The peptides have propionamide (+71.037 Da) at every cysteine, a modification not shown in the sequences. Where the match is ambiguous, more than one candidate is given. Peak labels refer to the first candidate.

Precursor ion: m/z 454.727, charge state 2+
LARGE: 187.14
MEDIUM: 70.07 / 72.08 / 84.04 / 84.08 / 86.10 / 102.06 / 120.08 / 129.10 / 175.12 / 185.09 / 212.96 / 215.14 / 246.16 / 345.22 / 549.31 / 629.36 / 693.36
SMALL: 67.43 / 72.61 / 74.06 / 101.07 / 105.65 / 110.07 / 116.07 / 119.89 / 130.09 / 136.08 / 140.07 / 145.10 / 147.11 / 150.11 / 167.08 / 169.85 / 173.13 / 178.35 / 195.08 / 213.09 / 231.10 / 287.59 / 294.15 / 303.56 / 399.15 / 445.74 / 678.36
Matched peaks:
ion	m/z
y1 +R	175.12
y2 +A	246.16
y3 +V	345.22
y5 +GF	549.31
y6 +E	678.36
b2 +ET	231.10
b2-H2O	213.09
b4-H2O	399.15
a1	102.06
V immonium	72.08
T immonium	74.06
E-H2O immonium	84.04
F immonium	120.08
Ranked matches:
1) ETEGFVAR 0.99
Molecular formula: C39H61N11O14
Calculated mass: 907.4399 Da
Bonds covered: 5 of 7
Source protein: Peroxisomal ATPase PEX1 (PEX1, E1BPU3)
Organism: Bos taurus
Neutral mass: 907.439 Da
Stretches of unproven order: E1-T2, G4-F5

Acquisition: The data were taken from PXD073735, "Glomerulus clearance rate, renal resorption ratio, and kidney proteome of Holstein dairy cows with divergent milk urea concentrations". Taxon: Bos taurus. Sample conditions: strain: German Holstein; material: kidney cortex and medulla; medium: total mixed ration, 15% crude protein. Enzyme used for proteolysis: trypsin. The mass spectrometer used for acquisition was Q Exactive HF.